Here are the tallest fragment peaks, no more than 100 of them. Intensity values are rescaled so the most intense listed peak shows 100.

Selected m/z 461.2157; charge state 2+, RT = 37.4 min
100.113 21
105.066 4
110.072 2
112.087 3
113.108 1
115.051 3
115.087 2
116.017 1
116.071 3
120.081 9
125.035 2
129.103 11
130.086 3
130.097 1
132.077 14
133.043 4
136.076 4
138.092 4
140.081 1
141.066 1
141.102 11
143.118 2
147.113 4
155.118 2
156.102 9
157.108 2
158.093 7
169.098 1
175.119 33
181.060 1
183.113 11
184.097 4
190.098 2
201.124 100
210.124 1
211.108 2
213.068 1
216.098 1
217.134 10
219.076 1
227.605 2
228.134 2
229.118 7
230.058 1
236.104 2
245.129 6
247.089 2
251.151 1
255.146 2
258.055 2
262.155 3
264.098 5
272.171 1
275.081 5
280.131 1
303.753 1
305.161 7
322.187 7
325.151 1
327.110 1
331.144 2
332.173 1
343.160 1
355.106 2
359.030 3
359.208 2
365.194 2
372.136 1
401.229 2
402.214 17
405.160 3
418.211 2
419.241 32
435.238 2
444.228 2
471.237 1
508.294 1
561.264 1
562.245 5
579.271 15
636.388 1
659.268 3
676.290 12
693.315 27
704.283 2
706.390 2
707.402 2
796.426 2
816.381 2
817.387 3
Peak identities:
y1 +R: 175.12
y2 +F: 322.19
y3 +P: 419.24
y4 +C[Carbamidomethyl]: 579.27
y5 +N: 693.32
b2 +DL: 229.12
b3 +N: 343.16
y1-H2O: 157.11
y1-NH3: 158.09
y2-NH3: 305.16
y3-H2O: 401.23
y3-NH3: 402.21
y4-H2O: 561.26
y4-NH3: 562.25
y5-NH3: 676.29
b2-H2O: 211.11
b3-H2O: 325.15
a2: 201.12
PF-CO internal: 217.13
LN internal: 228.13
PF internal: 245.13
NC[Carbamidomethyl]-CO internal: 247.09
NC[Carbamidomethyl] internal: 275.08
NC[Carbamidomethyl]P internal: 372.14
C[Carbamidomethyl]PF internal: 405.16
imm(R-NH3): 112.09
imm(F): 120.08
imm(C(cam)): 133.04
Shortlist:
* DLNC[Carbamidomethyl]PFR [99%]
Elemental formula: C39H60N12O12S
Calculated mass: 920.4174 Da
Mass error: -0.6 ppm
Explained intensity: 63%
Cleavages seen: 5 of 6
Protein: Thioredoxin domain-containing protein 17 (cl, Q9VMQ9)
Taxon: Drosophila melanogaster
Precursor neutral mass: 920.417 Da

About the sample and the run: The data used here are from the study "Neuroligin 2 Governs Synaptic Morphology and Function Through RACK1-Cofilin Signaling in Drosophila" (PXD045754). The biological source of the sample is Drosophila melanogaster. Sample conditions: extract: affinity pull-down. Proteolytic enzyme: trypsin. Fragmentation: HCD; instrument: Q Exactive.